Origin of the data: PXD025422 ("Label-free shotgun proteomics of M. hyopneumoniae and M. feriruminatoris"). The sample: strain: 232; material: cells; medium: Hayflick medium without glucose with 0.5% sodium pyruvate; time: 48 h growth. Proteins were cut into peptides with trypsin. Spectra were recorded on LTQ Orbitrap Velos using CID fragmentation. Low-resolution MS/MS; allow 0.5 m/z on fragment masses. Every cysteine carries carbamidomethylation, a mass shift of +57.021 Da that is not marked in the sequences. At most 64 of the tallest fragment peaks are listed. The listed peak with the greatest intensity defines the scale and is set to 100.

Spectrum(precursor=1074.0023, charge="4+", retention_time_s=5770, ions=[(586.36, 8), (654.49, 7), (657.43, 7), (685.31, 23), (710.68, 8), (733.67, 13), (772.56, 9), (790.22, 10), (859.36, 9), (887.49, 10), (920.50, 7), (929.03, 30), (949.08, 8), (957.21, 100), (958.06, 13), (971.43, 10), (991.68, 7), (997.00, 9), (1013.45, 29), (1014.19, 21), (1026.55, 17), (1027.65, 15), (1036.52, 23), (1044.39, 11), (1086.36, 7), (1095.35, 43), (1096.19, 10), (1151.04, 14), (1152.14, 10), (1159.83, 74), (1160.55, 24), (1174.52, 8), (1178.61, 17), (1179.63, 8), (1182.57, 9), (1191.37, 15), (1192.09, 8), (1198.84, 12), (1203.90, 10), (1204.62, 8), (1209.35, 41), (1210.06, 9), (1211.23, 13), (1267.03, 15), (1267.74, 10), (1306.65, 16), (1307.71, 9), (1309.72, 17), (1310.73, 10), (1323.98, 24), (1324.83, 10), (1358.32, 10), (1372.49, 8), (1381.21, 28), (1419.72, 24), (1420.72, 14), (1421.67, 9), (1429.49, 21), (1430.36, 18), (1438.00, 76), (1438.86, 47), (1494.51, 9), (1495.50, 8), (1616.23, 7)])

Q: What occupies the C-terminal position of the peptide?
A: Arginine (R).

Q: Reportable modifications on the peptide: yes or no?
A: No, none to report.

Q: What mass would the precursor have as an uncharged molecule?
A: Neutral mass: 4291.980 Da; formula: (m/z − 1.00728) × 4.

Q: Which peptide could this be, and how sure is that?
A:
  RENEGVSSGFDQINNNDVEYIGNYIRPADGEGNSFIFR, probability 0.99

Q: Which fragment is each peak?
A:
- 586.36: b5
- 657.43: a6
- 685.31: b6
- 710.68: b13++
- 733.67: y13++
- 772.56: b7
- 790.22: y14++
- 859.36: b8
- 957.21: y17++
- 1026.55: y9
- 1095.35: y19++
- 1159.83: y20++
- 1160.55: b11-H2O
- 1178.61: b11
- 1179.63: b11 13C
- 1191.37: b21++
- 1203.90: y32+++
- 1209.35: y21++
- 1267.74: b23-H2O++
- 1306.65: b12
- 1307.71: b12 13C
- 1309.72: y12
- 1310.73: y12 13C
- 1323.98: y23++
- 1358.32: b24++
- 1419.72: b13
- 1420.72: b13 13C
- 1438.00: y25++
- 1494.51: y26++
- 1616.23: y28++

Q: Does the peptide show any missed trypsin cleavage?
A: The peptide has 1, after R1.